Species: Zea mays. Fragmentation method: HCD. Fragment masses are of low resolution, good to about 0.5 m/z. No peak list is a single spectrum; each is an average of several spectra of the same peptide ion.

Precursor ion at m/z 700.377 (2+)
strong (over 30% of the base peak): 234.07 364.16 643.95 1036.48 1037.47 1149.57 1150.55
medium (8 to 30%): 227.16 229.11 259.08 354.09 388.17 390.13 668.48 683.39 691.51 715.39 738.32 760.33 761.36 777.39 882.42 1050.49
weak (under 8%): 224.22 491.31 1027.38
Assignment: LHLFELEEELK (prob. 99%)
Mods: none
Calculated monoisotopic mass: 1398.7395 Da
Share of listed intensity explained: 66%
Backbone bonds with an ion: 5 of 10
Fragment ions:
  364.16 b3
  643.95 y10++
  691.51 precursor-H2O++
  760.33 y6
  882.42 b7
  1036.48 y8
  1037.47 y8 isotope
  1149.57 y9
  1150.55 y9 isotope